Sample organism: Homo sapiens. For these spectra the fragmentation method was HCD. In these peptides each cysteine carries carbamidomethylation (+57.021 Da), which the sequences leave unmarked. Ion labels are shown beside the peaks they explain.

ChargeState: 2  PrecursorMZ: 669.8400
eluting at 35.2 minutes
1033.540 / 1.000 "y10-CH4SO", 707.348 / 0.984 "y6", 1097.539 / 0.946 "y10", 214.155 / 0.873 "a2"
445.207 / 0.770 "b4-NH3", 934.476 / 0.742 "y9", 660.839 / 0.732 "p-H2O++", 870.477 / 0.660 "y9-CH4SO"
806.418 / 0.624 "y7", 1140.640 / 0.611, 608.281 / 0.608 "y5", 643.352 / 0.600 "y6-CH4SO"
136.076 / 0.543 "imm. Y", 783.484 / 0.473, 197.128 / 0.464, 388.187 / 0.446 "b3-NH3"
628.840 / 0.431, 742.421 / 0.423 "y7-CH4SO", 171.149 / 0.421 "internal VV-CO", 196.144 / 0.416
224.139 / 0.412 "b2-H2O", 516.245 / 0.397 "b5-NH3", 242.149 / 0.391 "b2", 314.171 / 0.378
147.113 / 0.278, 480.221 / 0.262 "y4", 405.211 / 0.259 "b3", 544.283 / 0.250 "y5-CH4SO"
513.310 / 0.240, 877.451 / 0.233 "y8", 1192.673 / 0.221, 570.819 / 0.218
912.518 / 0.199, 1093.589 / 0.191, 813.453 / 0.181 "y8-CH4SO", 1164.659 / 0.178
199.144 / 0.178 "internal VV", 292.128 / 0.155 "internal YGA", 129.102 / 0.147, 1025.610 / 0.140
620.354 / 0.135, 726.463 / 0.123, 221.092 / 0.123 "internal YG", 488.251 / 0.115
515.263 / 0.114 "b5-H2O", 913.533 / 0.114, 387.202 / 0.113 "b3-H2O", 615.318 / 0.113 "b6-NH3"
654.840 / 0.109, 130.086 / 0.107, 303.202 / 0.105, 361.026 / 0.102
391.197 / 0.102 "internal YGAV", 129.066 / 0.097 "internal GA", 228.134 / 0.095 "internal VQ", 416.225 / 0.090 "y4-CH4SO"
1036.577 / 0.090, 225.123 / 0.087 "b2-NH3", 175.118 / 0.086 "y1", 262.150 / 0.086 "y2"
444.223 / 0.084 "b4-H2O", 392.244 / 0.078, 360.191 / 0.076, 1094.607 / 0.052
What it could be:
* QLYGAVVQAM[Oxidation]SR (fairly high)
PTMs: oxidation on M10 | Elemental formula: C57H95N17O18S | Mass error: -8.0 ppm | Share of listed intensity explained: 71% | From protein: Neuroglobin (NGB, Q9NPG2) | Position in protein: 135-146 | Precursor neutral mass: 1337.665 Da | Residues the ladder does not order: Q1-L2, A9-M10